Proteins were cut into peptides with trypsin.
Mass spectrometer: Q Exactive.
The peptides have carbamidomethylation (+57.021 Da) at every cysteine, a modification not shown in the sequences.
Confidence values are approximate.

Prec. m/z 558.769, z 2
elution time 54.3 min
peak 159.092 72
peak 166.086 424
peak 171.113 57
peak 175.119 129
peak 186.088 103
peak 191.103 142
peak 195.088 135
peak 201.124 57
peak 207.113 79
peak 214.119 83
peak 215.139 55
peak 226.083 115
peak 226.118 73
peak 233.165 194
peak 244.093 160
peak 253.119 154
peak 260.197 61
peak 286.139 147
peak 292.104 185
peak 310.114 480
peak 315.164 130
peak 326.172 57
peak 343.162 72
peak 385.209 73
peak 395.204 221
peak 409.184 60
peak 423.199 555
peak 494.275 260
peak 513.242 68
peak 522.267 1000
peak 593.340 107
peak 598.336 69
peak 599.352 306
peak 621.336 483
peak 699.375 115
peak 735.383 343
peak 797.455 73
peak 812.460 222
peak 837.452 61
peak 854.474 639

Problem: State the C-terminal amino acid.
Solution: Phenylalanine [F].

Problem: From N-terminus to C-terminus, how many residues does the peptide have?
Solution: 10 amino acid residues.

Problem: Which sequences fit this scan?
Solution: HGDIVVNESF
Probability: 99%
Other candidates: none in contention

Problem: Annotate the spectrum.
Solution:
m/z 166.09: y(1)
m/z 253.12: y(2)
m/z 195.09: b(2)
m/z 310.11: b(3)
m/z 423.20: b(4)
m/z 522.27: b(5)
m/z 621.34: b(6)
m/z 735.38: b(7)
m/z 292.10: b(3)-H2O
m/z 395.20: a(4)
m/z 494.28: a(5)
m/z 593.34: a(6)
m/z 214.12: internal VN
m/z 226.08: internal NE-H2O
m/z 244.09: internal NE
m/z 286.14: internal GDI
m/z 343.16: internal VNE
m/z 385.21: internal GDIV